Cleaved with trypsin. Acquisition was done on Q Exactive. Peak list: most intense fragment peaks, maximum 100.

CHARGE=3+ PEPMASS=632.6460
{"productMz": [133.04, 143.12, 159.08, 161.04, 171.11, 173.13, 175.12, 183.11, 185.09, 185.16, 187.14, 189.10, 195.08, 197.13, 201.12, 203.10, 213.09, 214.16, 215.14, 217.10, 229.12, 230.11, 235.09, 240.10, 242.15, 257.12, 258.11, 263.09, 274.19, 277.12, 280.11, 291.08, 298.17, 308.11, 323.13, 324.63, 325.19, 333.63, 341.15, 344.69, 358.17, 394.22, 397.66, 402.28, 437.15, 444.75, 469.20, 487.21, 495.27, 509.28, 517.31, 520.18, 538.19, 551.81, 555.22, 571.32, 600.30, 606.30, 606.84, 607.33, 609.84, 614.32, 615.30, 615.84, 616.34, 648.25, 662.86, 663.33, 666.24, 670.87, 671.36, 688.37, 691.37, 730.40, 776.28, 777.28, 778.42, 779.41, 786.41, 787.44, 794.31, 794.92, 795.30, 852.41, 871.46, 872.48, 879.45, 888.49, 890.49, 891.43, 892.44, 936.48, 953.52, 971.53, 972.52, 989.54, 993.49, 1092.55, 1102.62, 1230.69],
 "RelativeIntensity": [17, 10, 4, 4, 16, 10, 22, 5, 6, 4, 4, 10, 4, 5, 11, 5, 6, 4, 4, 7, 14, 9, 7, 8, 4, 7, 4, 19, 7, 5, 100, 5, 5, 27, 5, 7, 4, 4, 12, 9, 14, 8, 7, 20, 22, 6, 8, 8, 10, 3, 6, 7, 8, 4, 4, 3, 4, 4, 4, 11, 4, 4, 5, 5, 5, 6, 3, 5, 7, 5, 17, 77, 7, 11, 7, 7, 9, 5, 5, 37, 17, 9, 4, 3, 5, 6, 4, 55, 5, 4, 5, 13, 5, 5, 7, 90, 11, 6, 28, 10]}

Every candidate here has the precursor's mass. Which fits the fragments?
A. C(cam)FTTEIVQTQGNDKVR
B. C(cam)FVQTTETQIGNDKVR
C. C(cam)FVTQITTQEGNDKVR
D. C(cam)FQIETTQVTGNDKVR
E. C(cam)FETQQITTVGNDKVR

E, C(cam)FETQQITTVGNDKVR. b and y ion matches: 8 for A, 8 for B, 8 for C, 10 for D and 22 for E.

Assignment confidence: secure, 99%
Identified fragments: a1 = 133.04; int. TV-CO = 173.13; y1 = 175.12; int. TV-H2O = 183.11; int. TT-H2O = 185.09; int. IT-CO = 187.14; int. IT-H2O = 197.13; int. TV = 201.12; int. TT = 203.10; int. QI-CO = 214.16; int. IT = 215.14; int. TQ = 230.11; int. QI = 242.15; int. QQ = 257.12; y2 = 274.19; int. FE = 277.12; a2 = 280.11; b2 = 308.11; y6^2 = 344.69; int. TQQ = 358.17; y7^2 = 394.22; y3 = 402.28; b3 = 437.15; y8^2 = 444.75; y9^2 = 495.27; y4 = 517.31; b4-H2O = 520.18; b4 = 538.19; y10^2 = 551.81; y11-H2O^2 = 606.84; y11-NH3^2 = 607.33; y5-NH3 = 614.32; y11^2 = 615.84; y11^2 iso1 = 616.34; b5-H2O = 648.25; y12-H2O^2 = 670.87; y12-NH3^2 = 671.36; y6 = 688.37; y13^2 = 730.40; y14-NH3^2 = 786.41; y7 = 787.44; b6 = 794.31; y14^2 = 794.92; b15-H2O^2 = 852.41; y8-NH3 = 871.46; y8 = 888.49; y9-H2O = 971.53; y9 = 989.54; y10 = 1102.62; y11 = 1230.69